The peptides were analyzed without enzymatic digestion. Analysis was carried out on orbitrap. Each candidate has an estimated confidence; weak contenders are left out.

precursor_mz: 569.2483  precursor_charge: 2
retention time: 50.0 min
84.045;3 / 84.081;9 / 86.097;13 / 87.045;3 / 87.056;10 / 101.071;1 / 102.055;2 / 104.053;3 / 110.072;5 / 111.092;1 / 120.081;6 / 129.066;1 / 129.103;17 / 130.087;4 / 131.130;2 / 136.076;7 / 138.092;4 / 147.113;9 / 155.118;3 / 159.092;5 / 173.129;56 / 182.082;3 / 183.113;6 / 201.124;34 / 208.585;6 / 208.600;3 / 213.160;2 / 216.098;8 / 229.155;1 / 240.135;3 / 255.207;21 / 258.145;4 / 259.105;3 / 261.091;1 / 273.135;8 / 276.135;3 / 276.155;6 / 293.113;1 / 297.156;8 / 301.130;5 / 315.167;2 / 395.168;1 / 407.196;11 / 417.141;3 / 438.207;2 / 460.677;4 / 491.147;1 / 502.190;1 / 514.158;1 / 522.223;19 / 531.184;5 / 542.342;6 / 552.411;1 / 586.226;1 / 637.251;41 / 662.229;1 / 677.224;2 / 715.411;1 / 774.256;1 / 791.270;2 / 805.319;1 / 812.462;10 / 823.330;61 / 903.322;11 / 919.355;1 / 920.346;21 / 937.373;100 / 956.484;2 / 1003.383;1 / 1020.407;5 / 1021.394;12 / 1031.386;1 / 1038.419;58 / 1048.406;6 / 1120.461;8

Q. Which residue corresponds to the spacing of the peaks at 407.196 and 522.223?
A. Observed 115.027, residue mass 115.027, matched to aspartate (D).

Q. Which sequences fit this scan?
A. VTNWDDMEK
Assignment confidence: 99%

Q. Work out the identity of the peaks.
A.
84.045 → imm E-H2O
84.081 → imm K-NH3
87.056 → imm N
102.055 → imm E
104.053 → imm M
129.103 → y1-H2O
130.087 → y1-NH3
147.113 → y1
159.092 → imm W
173.129 → a2
183.113 → b2-H2O
201.124 → b2
216.098 → int. TN
258.145 → y2-H2O
261.091 → int. ME
273.135 → int. NW-CO
276.155 → y2
297.156 → b3-H2O
301.130 → int. NW
315.167 → b3
407.196 → y3
417.141 → int. WDD
460.677 → y7-NH3 2+
491.147 → int. DDME
522.223 → y4
531.184 → int. NWDD
637.251 → y5
805.319 → y6-H2O
823.330 → y6
919.355 → y7-H2O
920.346 → y7-NH3
937.373 → y7
1020.407 → y8-H2O
1021.394 → y8-NH3
1038.419 → y8

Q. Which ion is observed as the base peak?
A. The ion y7 accounts for m/z 937.373: the last 7 residues (NWDDMEK), charge 1+.

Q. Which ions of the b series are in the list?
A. b2 and b3.